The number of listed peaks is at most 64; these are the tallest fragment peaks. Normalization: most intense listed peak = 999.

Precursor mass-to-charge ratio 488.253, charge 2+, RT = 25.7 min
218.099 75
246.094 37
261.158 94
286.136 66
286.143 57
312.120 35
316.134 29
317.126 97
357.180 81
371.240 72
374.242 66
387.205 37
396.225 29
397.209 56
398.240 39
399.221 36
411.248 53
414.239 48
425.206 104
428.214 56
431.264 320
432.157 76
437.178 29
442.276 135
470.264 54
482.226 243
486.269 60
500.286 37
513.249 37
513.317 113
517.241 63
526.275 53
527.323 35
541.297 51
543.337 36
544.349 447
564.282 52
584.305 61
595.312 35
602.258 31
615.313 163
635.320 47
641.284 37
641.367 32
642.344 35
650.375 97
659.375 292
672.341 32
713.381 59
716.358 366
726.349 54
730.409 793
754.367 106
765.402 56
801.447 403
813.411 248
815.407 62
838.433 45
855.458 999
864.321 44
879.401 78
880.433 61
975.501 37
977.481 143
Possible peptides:
* C(pam)AADLGLNK | 0.99
PTMs: propionamide on C1
Chemical formula: C40H70N12O14S
Explained intensity: 42%
Backbone bonds with an ion: 7 of 8
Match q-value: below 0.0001
Protein match: Adenosine 5'-monophosphoramidase HINT1 (HINT1, P49773)
Position in protein: 84-92
Protein's organism: Homo sapiens
Labelled peaks: 261.158 y2 +NK, 374.242 y3 +L, 431.264 y4 +G, 544.349 y5 +L, 659.375 y6 +D, 730.409 y7 +A, 801.447 y8 +A, 246.094 b2 +C(pam)A, 317.126 b3 +A, 432.157 b4 +D, 602.258 b6 +LG, 414.239 y4-NH3, 527.323 y5-NH3, 641.367 y6-H2O, 642.344 y6-NH3, 713.381 y7-NH3, 218.099 a2, 975.501 parent, 286.143 internal-DLG, 357.180 internal-ADLG, 398.240 internal-LGLN

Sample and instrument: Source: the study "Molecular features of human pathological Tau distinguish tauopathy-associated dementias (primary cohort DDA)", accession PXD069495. The specimen is from Homo sapiens. Sample conditions: material: cerebral cortex; clinical group: chronic traumatic encephalopathy; extract: sarkosyl-insoluble fraction. The protein sample was treated with trypsin for digestion. Tandem mass spectra were obtained on timsTOF Pro.